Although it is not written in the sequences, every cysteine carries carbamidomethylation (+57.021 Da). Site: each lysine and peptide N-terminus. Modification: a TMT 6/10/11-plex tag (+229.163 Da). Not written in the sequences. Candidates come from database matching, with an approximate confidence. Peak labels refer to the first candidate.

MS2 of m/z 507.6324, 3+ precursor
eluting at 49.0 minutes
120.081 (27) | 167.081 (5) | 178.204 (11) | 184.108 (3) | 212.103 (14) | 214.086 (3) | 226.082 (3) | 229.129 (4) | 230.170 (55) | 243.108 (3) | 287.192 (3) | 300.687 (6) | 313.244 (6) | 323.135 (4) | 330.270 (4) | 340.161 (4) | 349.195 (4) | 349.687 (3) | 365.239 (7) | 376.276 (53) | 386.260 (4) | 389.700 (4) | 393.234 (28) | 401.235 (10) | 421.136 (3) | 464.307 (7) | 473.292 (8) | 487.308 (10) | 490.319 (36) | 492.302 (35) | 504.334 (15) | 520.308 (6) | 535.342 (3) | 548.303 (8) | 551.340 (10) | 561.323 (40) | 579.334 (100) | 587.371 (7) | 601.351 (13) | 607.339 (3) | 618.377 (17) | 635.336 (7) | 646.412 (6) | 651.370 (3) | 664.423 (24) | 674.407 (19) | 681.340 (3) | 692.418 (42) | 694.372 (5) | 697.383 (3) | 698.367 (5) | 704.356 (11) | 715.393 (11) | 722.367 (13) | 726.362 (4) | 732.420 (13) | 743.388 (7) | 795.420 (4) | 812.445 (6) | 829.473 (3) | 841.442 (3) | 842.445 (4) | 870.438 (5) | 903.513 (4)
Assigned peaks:
| m/z | ion |
|---|---|
| 579.334 | b3+ |
| 230.170 | cleaved tag |
| 376.276 | y1+ |
| 692.418 | b4+ |
| 561.323 | b3-H2O+ |
| 490.319 | y2+ |
| 492.302 | b2+ |
| 393.234 | b1+ |
| 664.423 | a4+ |
| 674.407 | b4-H2O+ |
| 618.377 | y3+ |
| 212.103 | int PN |
| 601.351 | y3-NH3+ |
| 732.420 | y4+ |
| 715.393 | y4-NH3+ |
| 551.340 | a3+ |
| 473.292 | y2-NH3+ |
| 365.239 | a1+ |
| 464.307 | a2+ |
| 812.445 | y5-NH3+ |
| 340.161 | int PNQ |
| 903.513 | b6+ |
| 829.473 | y5+ |
| 184.108 | int PN-CO |
| 243.108 | int NQ |
Likeliest peptide: YVSLPNQNK - 0.99
PTMs: only the fixed ones
Precursor mass error: -0.7 ppm
Explained intensity: 70%
Order taken from the database: none

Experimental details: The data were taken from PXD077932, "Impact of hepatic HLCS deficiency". The sample was prepared from Mus musculus. The sample: run type: fraction series; material: liver; genotype: Hlcs floxed; time: 24 h fasted; tmt mix: eGFP-injected control and iCre-injected Hlcs liver knockout; fraction: 9. Enzymatic digestion was performed using trypsin. Instrument = Orbitrap Fusion Lumos; fragmentation = HCD.